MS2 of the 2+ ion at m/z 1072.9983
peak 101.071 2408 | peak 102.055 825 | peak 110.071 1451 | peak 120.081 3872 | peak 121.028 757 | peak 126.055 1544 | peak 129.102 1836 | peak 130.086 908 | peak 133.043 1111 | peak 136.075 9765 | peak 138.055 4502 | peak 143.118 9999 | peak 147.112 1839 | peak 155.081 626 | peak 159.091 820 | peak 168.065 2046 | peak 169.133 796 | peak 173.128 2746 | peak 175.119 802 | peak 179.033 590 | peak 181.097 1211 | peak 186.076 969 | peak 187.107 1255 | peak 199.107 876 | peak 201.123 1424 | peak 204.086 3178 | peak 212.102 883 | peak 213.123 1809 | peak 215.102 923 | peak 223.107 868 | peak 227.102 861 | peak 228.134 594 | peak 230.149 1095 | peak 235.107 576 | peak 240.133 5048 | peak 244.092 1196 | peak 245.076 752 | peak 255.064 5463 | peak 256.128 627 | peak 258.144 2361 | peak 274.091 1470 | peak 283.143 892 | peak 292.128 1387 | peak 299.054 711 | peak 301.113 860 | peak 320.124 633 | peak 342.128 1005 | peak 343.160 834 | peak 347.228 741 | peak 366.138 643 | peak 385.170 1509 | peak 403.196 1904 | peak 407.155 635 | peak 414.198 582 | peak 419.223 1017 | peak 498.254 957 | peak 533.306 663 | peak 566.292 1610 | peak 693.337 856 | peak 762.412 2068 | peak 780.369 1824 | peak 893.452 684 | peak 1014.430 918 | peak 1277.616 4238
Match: (cam)-LSYQDGFPGTEISC(cam)WTVK
Chance of being right: 40%
Peak annotations: 101.071 (imm Q); 102.055 (imm E); 120.081 (imm F); 129.102 (y1-H2O); 130.086 (y1-NH3); 133.043 (imm C(cam)); 136.075 (imm Y); 143.118 (a1); 147.112 (y1); 155.081 (int. PG); 159.091 (imm W); 173.128 (int. IS-CO); 201.123 (int. IS); 230.149 (a2); 240.133 (b2-H2O); 244.092 (int. QD); 256.128 (int. PGT); 258.144 (b2); 292.128 (int. YQ); 301.113 (int. QDG); 320.124 (int. DGF); 347.228 (y3); 385.170 (int. PGTE); 403.196 (b3-H2O); 407.155 (int. YQD); 498.254 (int. PGTEI); 533.306 (y4); 693.337 (y5); 780.369 (y6); 893.452 (y7); 1277.616 (y11)

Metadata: Sample species: Rattus norvegicus. The study defines the protein composition of scent marks deposited by female rats and compares it with voided urine and clitoral gland extracts to identify the tissue origin of scent proteins. Samples come from Brown Norway and Wistar Han laboratory females and from wild-caught females, and were analysed by label-free quantitative proteomics. Experimental condition: method: nanoLC-MS/MS, data-dependent acquisition, label-free. Protease: trypsin.